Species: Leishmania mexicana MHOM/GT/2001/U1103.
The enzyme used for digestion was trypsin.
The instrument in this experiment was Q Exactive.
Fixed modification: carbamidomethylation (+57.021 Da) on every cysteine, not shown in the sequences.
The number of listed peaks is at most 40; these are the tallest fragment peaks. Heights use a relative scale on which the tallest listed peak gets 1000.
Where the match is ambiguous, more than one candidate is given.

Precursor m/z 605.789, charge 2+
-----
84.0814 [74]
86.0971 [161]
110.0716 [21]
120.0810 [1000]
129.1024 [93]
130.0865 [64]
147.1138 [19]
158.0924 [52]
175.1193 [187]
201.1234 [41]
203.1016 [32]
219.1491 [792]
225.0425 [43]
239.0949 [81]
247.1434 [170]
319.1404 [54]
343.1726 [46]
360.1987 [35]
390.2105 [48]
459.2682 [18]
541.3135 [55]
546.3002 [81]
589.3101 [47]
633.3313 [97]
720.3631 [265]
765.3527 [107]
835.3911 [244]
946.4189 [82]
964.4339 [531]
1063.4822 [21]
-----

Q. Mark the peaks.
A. 175.1193 is y(1), 360.1987 is y(3), 459.2682 is y(4), 546.3002 is y(5), 633.3313 is y(6), 720.3631 is y(7), 835.3911 is y(8), 964.4339 is y(9), 247.1434 is b(2), 158.0924 is y(1)-NH3, 343.1726 is y(3)-NH3, 946.4189 is y(9)-H2O, 219.1491 is a(2), 120.0810 is immonium F

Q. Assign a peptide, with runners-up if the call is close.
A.
1. FVEDSSSVNAR [99%]

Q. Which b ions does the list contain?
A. b2.

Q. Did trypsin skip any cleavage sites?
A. No site was missed.

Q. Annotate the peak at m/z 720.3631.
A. m/z 720.3631 is labelled y(7), which refers to the last 7 residues (SSSVNAR), charge 1+.

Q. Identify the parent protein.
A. Eukaryotic translation initiation factor 3 subunit 8 (LMXM_36_6980, E9AUD5), residues 264 to 274.